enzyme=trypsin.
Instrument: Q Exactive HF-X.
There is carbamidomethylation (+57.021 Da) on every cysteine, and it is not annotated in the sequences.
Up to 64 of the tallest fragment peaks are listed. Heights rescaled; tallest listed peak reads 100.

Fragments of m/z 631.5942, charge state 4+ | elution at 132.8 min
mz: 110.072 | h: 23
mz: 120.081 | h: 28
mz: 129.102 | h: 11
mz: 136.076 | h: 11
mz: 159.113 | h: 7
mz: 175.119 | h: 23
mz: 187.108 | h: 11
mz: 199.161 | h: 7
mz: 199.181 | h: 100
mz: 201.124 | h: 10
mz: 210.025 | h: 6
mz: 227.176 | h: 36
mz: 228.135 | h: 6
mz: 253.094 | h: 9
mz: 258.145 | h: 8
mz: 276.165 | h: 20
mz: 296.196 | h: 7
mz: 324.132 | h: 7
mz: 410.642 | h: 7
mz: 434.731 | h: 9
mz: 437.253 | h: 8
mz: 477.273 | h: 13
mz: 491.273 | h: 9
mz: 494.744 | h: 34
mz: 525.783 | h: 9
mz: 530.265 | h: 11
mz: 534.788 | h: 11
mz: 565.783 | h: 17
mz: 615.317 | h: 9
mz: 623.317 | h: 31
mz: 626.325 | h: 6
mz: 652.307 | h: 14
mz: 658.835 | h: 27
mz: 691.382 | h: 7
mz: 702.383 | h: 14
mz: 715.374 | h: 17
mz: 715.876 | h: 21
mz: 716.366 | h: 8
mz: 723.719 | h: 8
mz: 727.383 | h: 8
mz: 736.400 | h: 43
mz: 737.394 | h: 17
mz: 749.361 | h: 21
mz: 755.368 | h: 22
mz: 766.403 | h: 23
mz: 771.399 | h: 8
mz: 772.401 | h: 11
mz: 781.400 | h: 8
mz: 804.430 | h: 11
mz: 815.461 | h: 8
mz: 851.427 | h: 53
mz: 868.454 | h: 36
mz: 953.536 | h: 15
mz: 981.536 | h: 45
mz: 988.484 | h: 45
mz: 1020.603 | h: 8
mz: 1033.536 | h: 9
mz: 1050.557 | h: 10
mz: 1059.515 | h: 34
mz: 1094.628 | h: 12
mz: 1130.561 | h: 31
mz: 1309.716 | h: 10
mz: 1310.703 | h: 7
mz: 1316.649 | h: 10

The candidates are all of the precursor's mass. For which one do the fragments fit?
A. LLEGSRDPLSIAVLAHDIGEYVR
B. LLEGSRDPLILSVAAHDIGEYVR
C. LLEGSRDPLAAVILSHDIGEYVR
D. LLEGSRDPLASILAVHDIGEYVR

Candidate B, LLEGSRDPLILSVAAHDIGEYVR.

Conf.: 99%
Interpreted peaks:
y1	175.119
y3	437.253
y5	623.317
y6	736.400
y7	851.427
y8	988.484
y8^2	494.744
y9	1059.515
y9^2	530.265
y10	1130.561
y10^2	565.783
y11^2	615.317
y12	1316.649
y12^2	658.835
y13^2	715.374
y21^3	766.403
b2	227.176
b7	771.399
b8	868.454
b8^2	434.731
b9	981.536
b9^2	491.273
b10	1094.628
a2	199.181
a9	953.536
internal SV-CO	159.113
internal SV	187.108
internal LS	201.124
internal HD	253.094
internal SVA	258.145
internal AHD	324.132
imm(H)	110.072
imm(Y)	136.076
y13^2 13C	715.876